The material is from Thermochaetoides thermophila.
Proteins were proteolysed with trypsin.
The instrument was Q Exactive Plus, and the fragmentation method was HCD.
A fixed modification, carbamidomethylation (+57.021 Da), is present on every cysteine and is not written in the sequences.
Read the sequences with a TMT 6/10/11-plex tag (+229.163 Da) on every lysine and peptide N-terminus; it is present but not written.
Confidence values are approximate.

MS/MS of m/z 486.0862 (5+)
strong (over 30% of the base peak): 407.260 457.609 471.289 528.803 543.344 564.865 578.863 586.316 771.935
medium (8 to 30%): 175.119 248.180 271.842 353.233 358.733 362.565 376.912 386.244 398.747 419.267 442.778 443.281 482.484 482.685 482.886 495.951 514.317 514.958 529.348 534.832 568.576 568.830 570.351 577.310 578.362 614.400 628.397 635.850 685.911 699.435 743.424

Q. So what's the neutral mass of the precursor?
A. 2425.395 Da [(m/z − 1.00728) × 5].

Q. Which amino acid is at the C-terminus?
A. Arginine, R.

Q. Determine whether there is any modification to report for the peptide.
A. Nope.

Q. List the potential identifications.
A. KRPASSAVDDGAPPSKR, 0.99

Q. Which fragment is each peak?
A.
175.119	y1
271.842	y5 3+
358.733	y4 2+
362.565	b6 3+
386.244	b7 3+
398.747	y5-NH3 2+
407.260	y5 2+
419.267	b8 3+
442.778	y6 2+
457.609	b9 3+
471.289	y7 2+
482.484	parent-H2O 5+
482.685	parent-NH3 5+
482.886	parent-NH3 5+ isotope
495.951	b10 3+
514.958	b11 3+
528.803	y8 2+
534.832	b6-NH3 2+
543.344	b6 2+
570.351	b7-NH3 2+
577.310	y9-H2O 2+
578.863	b7 2+
586.316	y9 2+
628.397	b8 2+
635.850	y10 2+
685.911	b9 2+
699.435	y4-NH3
743.424	b10 2+
771.935	b11 2+

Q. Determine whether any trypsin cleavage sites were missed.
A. Number missed: 2, directly after K1 and K16.

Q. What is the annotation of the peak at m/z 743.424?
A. m/z 743.424 is b10 2+: the first 10 residues (KRPASSAVDD), charge 2+.